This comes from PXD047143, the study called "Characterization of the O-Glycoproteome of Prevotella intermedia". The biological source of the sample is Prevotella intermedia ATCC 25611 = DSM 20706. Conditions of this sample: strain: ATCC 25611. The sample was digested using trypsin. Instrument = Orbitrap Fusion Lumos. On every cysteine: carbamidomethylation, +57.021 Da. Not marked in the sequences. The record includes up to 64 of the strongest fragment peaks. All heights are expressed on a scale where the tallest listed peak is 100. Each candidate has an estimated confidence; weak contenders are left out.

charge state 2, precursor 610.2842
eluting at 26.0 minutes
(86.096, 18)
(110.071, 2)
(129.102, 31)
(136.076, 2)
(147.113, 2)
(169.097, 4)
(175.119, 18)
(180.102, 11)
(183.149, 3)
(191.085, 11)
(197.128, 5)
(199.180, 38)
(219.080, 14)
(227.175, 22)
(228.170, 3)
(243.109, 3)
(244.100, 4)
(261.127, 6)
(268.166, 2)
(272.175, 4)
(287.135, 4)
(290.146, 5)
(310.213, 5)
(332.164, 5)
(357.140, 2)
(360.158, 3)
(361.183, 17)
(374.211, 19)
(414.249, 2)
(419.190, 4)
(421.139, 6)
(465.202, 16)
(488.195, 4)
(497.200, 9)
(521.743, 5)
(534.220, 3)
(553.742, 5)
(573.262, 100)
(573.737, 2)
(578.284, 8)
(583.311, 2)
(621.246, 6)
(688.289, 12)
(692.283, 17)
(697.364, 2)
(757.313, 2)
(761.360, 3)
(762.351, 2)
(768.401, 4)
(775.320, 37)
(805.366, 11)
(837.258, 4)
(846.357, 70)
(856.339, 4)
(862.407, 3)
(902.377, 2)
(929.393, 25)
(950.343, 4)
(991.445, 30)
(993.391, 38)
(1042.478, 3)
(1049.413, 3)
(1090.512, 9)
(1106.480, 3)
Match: ILM[Oxidation]ASDPDADR (99%)
Modifications: oxidation on M3 | Calculated monoisotopic mass: 1218.5551 Da | Cleavages seen: 9 of 10 | Specificity: one end was not made by the enzyme
Annotation:
175.12,y1
290.15,y2
361.18,y3
573.26,y5
287.14,y5 2+
688.29,y6
775.32,y7
846.36,y8
993.39,y9
497.20,y9 2+
1106.48,y10
553.74,y10 2+
227.18,b2
374.21,b3
757.31,y7-H2O
929.39,y9-CH4SO
465.20,y9-CH4SO 2+
488.20,y9-H2O 2+
1042.48,y10-CH4SO
521.74,y10-CH4SO 2+
310.21,b3-CH4SO
583.31,b6-CH4SO
199.18,a2
578.28,prec-CH4SO 2+
191.09,int(M[Oxidation]A-CO)
219.08,int(M[Oxidation]A)
261.13,int(LM[Oxidation])
332.16,int(LM[Oxidation]A)
421.14,int(M[Oxidation]ASD)
86.10,imm. L/I